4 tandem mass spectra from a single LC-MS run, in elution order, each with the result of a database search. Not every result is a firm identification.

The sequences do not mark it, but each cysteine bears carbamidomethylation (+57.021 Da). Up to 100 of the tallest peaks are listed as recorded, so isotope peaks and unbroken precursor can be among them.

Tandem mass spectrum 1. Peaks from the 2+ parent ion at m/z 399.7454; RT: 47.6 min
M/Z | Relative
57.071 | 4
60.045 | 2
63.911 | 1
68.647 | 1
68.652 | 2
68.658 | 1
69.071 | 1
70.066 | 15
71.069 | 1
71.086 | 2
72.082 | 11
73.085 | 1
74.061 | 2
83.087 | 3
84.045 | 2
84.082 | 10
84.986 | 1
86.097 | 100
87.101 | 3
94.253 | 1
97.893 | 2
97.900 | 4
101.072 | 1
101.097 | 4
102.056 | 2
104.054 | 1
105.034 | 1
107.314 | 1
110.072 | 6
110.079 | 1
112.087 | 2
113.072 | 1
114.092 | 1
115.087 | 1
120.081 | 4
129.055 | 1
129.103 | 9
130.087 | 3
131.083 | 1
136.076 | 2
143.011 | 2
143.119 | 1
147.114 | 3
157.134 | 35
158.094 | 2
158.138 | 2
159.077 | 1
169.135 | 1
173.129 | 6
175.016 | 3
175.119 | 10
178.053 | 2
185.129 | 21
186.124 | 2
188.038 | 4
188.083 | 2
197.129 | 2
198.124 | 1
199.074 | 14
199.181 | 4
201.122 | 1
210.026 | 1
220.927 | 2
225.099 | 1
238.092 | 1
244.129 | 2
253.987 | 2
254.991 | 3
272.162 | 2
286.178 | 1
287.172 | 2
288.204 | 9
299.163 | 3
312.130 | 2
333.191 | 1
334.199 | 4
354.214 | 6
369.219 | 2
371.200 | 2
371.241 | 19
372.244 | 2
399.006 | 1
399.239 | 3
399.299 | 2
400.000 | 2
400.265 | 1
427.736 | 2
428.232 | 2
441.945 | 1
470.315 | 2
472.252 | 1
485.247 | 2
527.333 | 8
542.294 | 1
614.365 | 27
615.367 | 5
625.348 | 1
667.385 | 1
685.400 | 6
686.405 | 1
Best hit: unassigned
Neutral mass: 797.476 Da

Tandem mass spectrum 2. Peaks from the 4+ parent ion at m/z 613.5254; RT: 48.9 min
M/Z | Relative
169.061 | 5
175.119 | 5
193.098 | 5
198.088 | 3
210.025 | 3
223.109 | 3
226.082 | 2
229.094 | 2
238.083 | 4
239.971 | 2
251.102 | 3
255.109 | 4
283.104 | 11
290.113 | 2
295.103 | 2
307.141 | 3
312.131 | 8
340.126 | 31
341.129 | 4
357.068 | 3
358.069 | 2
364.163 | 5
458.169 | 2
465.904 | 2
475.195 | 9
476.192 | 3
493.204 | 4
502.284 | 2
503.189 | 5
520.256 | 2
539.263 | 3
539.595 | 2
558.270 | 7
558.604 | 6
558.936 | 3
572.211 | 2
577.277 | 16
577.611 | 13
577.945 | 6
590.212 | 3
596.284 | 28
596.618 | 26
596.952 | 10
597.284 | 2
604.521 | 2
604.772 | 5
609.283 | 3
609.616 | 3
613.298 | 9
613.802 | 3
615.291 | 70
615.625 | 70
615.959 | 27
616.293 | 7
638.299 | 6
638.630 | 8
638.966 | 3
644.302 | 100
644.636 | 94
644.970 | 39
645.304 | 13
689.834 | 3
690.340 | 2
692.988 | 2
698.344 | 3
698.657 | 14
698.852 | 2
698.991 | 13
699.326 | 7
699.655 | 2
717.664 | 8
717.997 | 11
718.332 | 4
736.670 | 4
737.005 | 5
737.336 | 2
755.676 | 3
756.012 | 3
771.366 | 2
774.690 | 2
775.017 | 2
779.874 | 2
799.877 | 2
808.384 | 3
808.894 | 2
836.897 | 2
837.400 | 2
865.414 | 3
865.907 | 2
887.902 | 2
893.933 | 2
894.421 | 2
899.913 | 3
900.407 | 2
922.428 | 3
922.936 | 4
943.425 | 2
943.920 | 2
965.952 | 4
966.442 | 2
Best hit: unidentified
Neutral mass: 2450.072 Da

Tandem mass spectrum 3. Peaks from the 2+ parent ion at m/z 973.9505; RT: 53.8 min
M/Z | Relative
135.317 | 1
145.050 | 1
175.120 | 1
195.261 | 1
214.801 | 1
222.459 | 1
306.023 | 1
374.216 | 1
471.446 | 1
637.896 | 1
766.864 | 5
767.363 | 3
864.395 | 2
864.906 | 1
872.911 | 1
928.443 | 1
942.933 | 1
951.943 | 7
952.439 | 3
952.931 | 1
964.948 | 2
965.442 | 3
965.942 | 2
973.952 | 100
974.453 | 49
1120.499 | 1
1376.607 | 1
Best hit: TTPDRQQACNCIQGAAR
How sure: very likely
Modified residues: only the fixed ones
Matched intensity: 91%
Bonds covered: 6 of 16
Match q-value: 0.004
Neutral mass: 1945.886 Da
Order not fixed by the main ion series: P3-D4, A8-Q13, G14-A16
Explained peaks:
ion	m/z
y1	175.120
y4	374.216
y13^2	766.864
y13^2 13C	767.363
y15-NH3^2	864.395
y15^2	872.911
parent-H2O^2	964.948
parent-NH3^2	965.442
parent-NH3^2 13C	965.942
parent^2	973.952
parent^2 13C	974.453
y10	1120.499
y12	1376.607

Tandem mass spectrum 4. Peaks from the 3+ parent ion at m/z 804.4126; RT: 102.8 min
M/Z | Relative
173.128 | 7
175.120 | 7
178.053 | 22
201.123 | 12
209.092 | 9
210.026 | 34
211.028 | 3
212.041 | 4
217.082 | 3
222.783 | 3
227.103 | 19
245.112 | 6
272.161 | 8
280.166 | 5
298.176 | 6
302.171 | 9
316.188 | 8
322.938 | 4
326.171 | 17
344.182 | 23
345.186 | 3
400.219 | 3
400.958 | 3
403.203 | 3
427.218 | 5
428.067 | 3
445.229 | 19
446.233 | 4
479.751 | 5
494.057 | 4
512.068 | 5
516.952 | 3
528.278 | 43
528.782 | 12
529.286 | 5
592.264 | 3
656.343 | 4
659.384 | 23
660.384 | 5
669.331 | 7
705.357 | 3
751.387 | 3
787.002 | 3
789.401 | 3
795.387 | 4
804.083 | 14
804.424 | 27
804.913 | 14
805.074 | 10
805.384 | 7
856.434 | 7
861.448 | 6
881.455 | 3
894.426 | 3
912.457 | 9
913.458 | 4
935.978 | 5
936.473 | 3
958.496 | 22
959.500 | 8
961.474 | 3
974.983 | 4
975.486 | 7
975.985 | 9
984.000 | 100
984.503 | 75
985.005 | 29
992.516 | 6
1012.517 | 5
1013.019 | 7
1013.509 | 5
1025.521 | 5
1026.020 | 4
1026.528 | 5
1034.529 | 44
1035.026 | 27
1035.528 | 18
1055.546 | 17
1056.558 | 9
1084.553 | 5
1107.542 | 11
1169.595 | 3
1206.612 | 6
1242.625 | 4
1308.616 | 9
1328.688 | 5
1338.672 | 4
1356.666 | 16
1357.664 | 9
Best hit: [Acetyl]-TTVTPSAGRELSNPPSDGISNLR
How sure: very likely
Modified residues: acetylation on the N-terminus
Matched intensity: 69%
Bonds covered: 10 of 22
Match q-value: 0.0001
Species: Arabidopsis thaliana
Neutral mass: 2410.216 Da
Order not fixed by the main ion series: T1-T2, P5-A7, G8-S12, S16-D17, G18-L22
Explained peaks:
ion	m/z
TV-CO internal	173.128
y1	175.120
TV internal	201.123
b2-H2O	227.103
b2	245.112
VTP-H2O internal	280.166
VTP internal	298.176
TVT internal	302.171
a3	316.188
b3-H2O	326.171
b3	344.182
b3 13C	345.186
b4-H2O	427.218
b4	445.229
b4 13C	446.233
y9^2	479.751
y10^2	528.278
y10^2 13C	528.782
y10^2 13C2	529.286
y6	659.384
y6 13C	660.384
y16^2	856.434
y8	861.448
y9	958.496
y9 13C	959.500
y19-H2O^2	974.983
y19-NH3^2	975.486
y19-NH3^2 13C	975.985
y19^2	984.000
y19^2 13C	984.503
y19^2 13C2	985.005
y20-H2O^2	1025.521
y20-H2O^2 13C	1026.020
y20-H2O^2 13C2	1026.528
y20^2	1034.529
y20^2 13C	1035.026
y20^2 13C2	1035.528
y10	1055.546
y10 13C	1056.558
y11	1169.595
b12	1242.625
a13	1328.688
b13-H2O	1338.672
b13	1356.666
b13 13C	1357.664

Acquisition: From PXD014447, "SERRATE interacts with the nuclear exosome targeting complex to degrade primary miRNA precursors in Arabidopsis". Taxon: Arabidopsis thaliana. The peptides come from proteins digested with trypsin. The instrument was Q Exactive.